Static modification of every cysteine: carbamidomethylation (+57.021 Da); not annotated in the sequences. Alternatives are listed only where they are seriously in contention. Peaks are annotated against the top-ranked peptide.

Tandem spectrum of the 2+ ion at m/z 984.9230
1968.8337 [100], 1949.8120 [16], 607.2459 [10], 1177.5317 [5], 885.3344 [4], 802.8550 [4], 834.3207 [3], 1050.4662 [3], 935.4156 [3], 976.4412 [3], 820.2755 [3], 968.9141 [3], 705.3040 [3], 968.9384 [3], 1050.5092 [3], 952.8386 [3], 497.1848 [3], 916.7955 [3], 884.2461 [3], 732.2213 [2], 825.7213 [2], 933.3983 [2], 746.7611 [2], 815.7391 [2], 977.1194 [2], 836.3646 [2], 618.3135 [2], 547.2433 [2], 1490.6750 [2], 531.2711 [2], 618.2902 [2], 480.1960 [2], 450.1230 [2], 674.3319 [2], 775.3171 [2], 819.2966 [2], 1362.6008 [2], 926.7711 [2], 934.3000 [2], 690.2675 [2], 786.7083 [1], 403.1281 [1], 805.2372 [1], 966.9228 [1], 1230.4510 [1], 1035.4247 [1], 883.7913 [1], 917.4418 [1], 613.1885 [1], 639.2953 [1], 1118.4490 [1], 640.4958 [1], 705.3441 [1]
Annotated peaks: 531.2711 y6; 618.2902 y7; 935.4156 y10; 1177.5317 y12; 1362.6008 y14; 1490.6750 y15; 802.8550 y16^2; 607.2459 b5; 1118.4490 b10-17; 1968.8337 parent
First choice: SYNNQGQQNTESSGGQGGR [highly likely]
Modified residues: none
Monoisotopic mass: 1967.8318 Da
Precursor mass error: -0.2 ppm
Share of listed intensity explained: 57%
Measured neutral mass: 1967.831 Da
Termini: one end was not made by the enzyme

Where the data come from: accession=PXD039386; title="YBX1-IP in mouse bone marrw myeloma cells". The sample under study is from Mus musculus. Proteins interacting with YBX1 were immunoprecipitated from total lysate of mouse bone marrow myeloma cells using a YBX1 antibody and identified by mass spectrometry. Conditions of this sample: material: bone marrow myeloma cells; treatment: immunoprecipitation with anti-YBX1 antibody; extract: YBX1 immunoprecipitate, in-gel trypsin digest. Digested with trypsin. MS/MS on Q Exactive HF, fragmentation by CID.